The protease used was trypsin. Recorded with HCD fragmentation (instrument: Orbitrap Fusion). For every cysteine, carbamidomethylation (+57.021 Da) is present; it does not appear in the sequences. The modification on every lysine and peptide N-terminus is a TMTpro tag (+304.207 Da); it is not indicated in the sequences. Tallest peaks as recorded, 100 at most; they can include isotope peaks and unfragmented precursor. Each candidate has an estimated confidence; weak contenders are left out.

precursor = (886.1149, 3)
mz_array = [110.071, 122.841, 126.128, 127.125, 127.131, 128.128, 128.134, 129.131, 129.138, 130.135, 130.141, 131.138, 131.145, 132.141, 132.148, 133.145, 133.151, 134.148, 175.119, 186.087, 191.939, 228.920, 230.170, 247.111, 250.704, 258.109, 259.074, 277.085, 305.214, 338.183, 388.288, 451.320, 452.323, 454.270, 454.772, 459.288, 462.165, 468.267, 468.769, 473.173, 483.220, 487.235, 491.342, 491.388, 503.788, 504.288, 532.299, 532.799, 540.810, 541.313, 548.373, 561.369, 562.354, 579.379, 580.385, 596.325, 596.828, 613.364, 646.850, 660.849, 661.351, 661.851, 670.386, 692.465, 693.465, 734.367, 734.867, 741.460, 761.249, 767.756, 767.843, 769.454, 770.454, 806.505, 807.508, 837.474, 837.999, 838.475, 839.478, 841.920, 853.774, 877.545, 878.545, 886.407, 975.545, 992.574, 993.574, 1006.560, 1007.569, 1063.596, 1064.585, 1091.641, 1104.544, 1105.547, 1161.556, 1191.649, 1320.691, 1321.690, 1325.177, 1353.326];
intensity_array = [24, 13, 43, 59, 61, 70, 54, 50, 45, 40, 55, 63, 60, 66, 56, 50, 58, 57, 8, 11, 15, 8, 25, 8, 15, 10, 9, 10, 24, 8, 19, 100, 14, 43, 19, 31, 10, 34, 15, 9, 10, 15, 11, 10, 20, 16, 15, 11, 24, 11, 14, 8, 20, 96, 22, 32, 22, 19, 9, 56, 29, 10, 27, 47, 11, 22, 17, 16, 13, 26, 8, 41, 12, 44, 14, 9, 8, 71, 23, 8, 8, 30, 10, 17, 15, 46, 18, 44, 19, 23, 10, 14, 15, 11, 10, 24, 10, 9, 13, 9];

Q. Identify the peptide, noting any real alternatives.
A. PGPGGVS(+79.97)PAGQEM(+15.99)VDANLQK 0.99

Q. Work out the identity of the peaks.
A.
mz,ion
451.320,y1
579.379,y2
838.475,b7-H3PO4
128.128,reporter ion
132.141,reporter ion
131.138,reporter ion
127.131,reporter ion
131.145,reporter ion
127.125,reporter ion
133.151,reporter ion
134.148,reporter ion
132.148,reporter ion
130.141,reporter ion
128.134,reporter ion
133.145,reporter ion
129.131,reporter ion
692.465,y3
992.574,y6
129.138,reporter ion
1006.560,b9-H3PO4
806.505,y4
126.128,reporter ion
769.454,b6
130.135,reporter ion
459.288,b2
877.545,y5
670.386,b5
305.214,tag ion
1191.649,b11-H3PO4
839.478,b7-H3PO4 13C
1063.596,b10-H3PO4
580.385,y2 13C
562.354,y2-NH3
613.364,b4
1007.569,b9-H3PO4 13C
993.574,y6 13C
741.460,a6
975.545,y6-NH3
1104.544,b9
1091.641,y7
452.323,y1 13C
807.508,y4 13C
770.454,b6 13C
693.465,y3 13C
186.087,internal GQ
1105.547,b9 13C
878.545,y5 13C
462.165,internal GQEM(+15.99)
277.085,internal EM(+15.99)
1161.556,b10
483.220,internal PAGQE
1320.691,b12-H3PO4
258.109,internal QE
259.074,internal EM(+15.99)-H2O
1321.690,b12-H3PO4 13C
561.369,y2-H2O
247.111,internal M(+15.99)V

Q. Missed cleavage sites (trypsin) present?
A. The peptide contains none.